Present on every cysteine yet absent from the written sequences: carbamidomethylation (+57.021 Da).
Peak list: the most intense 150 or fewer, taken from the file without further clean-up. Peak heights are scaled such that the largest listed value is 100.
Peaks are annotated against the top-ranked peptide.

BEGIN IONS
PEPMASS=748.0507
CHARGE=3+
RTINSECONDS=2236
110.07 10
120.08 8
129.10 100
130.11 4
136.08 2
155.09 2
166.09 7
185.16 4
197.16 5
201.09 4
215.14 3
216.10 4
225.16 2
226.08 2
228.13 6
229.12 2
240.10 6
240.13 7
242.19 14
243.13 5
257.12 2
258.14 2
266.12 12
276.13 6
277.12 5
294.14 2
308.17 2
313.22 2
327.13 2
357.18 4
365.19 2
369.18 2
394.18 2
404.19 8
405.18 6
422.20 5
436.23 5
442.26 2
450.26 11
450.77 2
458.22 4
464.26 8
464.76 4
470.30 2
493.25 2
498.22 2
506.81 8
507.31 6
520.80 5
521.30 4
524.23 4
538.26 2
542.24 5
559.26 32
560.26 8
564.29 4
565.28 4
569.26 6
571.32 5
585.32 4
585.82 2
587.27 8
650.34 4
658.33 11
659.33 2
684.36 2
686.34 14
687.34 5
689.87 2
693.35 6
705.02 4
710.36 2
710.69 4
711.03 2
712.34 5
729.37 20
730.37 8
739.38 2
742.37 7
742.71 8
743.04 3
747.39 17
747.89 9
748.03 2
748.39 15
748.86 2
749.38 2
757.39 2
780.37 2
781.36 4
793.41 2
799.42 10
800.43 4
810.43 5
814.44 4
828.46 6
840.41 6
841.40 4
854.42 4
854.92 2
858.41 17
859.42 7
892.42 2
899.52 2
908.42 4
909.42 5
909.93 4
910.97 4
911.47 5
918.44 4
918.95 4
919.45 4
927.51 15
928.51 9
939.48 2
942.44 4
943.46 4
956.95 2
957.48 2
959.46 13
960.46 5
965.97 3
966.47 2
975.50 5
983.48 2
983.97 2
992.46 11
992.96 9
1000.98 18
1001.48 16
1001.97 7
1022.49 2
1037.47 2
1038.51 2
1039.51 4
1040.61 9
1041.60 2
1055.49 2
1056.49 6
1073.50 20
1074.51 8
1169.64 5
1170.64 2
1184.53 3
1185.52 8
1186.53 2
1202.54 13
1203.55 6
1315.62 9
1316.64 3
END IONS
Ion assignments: 166.09 is y1 | 294.14 is y2 | 422.20 is y3 | 559.26 is y4 | 658.33 is y5 | 729.37 is y6 | 365.19 is y6++ | 858.41 is y7 | 959.46 is y8 | 1073.50 is y9 | 1202.54 is y10 | 1315.62 is y11 | 1000.98 is y17++ | 242.19 is b2 | 313.22 is b3 | 442.26 is b4 | 571.32 is b5 | 927.51 is b8 | 464.26 is b8++ | 1040.61 is b9 | 520.80 is b9++ | 1169.64 is b10 | 585.32 is b10++ | 757.39 is b13++ | 910.97 is b16++ | 276.13 is y2-H2O | 277.12 is y2-NH3 | 404.19 is y3-H2O | 405.18 is y3-NH3 | 542.24 is y4-NH3 | 712.34 is y6-NH3 | 840.41 is y7-H2O | 942.44 is y8-NH3 | 1055.49 is y9-H2O | 1184.53 is y10-H2O | 1185.52 is y10-NH3 | 892.42 is y15-NH3++ | 956.95 is y16-NH3++ | 992.46 is y17-NH3++ | 225.16 is b2-NH3 | 810.43 is b7-H2O | 899.52 is a8 | 742.37 is p-NH3+++ | 201.09 is internal-AE | 215.14 is internal-IE-CO | 216.10 is internal-NT | 229.12 is internal-EV | 240.13 is internal-EK-H2O | 243.13 is internal-IE | 257.12 is internal-QQ | 258.14 is internal-EK | 266.12 is internal-HQ | 308.17 is internal-AVH | 357.18 is internal-IEN | 394.18 is internal-HQQ | 436.23 is internal-AVHQ | 458.22 is internal-KAEE | 470.30 is internal-KEVI | 493.25 is internal-VHQQ | 110.07 is imm. H | 120.08 is imm. F | 464.76 is b8++ iso1 | 521.30 is b9++ iso1 | 560.26 is y4 iso1 | 659.33 is y5 iso1 | 730.37 is y6 iso1 | 742.71 is p-NH3+++ iso1 | 743.04 is p-NH3+++ iso2 | 859.42 is y7 iso1 | 911.47 is b16++ iso1 | 928.51 is b8 iso1 | 960.46 is y8 iso1 | 992.96 is y17-NH3++ iso1 | 1001.48 is y17++ iso1 | 1074.51 is y9 iso1 | 1170.64 is b10 iso1 | 1186.53 is y10-NH3 iso1 | 1203.55 is y10 iso1
First choice: IKAEEKEVIENTEAVHQQF 99%
Mods: none
Calculated monoisotopic mass: 2241.1277 Da
Error: +1.1 ppm
Explained intensity: 56%
Bond coverage: 15 of 18
Protein match: Serpin B13 (SERPINB13, Q9UIV8)
Residues: 68-86
Precursor neutral mass: 2241.130 Da

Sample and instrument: The sample was sourced from Homo sapiens. Fragmentation mode: HCD.